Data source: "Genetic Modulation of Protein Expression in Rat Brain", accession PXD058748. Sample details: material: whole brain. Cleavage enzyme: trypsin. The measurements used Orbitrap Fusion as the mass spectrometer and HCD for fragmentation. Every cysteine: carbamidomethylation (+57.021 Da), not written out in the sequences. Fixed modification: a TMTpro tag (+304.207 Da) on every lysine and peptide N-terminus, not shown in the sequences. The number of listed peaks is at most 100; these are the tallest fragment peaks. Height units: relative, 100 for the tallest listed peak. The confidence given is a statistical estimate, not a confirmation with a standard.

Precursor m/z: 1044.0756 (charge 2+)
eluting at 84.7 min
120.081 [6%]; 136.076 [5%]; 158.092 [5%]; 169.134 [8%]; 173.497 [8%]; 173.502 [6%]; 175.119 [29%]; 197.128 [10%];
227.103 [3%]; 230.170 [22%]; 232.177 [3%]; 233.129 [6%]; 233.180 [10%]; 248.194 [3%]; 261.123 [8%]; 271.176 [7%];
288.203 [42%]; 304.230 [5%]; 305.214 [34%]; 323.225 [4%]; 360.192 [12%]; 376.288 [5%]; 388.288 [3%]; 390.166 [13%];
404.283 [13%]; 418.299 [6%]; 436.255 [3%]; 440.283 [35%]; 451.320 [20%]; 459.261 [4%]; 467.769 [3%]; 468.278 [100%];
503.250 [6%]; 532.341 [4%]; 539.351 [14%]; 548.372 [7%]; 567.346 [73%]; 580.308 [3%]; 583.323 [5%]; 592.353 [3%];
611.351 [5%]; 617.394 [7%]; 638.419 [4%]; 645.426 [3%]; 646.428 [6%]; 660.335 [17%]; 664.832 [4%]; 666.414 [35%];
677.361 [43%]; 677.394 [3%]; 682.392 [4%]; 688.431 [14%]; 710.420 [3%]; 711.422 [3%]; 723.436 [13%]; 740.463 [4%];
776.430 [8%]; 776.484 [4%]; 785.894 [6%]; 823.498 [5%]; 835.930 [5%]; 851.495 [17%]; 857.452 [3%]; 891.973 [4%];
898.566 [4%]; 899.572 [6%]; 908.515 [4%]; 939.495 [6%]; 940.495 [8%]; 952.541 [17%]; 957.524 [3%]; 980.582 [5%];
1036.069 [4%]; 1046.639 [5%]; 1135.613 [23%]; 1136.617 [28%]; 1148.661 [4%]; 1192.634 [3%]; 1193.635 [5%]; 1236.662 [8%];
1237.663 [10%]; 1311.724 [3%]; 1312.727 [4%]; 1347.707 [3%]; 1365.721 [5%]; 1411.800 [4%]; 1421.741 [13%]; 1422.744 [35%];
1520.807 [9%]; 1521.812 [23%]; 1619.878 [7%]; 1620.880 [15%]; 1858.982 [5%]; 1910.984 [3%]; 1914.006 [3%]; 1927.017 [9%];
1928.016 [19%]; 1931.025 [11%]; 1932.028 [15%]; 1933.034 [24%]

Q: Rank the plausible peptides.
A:
- YVVGQTPVYVPYEIR [confident]

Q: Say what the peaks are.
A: y1 (175.119); y2 (288.203); y4 (580.308); y5 (677.361); y6 (776.430); y7 (939.495); y9 (1135.613); y10 (1236.662); y12 (1421.741); y13 (1520.807); y14 (1619.878); b1 (468.278); b2 (567.346); b3 (666.414); b4 (723.436); b5 (851.495); b6 (952.541); b8 (1148.661); b9 (1311.724); y1-NH3 (158.092); y2-NH3 (271.176); y5-NH3 (660.335); a1 (440.283); a2 (539.351); a3 (638.419); a5 (823.498); int(PV-CO) (169.134); int(PV) (197.128); int(PY-CO) (233.129); int(PY) (261.123); int(PVY) (360.192); int(PYE) (390.166); int(PVYV) (459.261); int(PYEI) (503.250); Y immonium (136.076); cleaved tag (305.214); y9 13C (1136.617); y10 13C (1237.663)

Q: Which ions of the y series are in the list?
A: y1, y2, y4, y5, y6, y7, y9, y10, y12, y13 and y14.

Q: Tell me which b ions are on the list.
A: b1, b2, b3, b4, b5, b6, b8 and b9.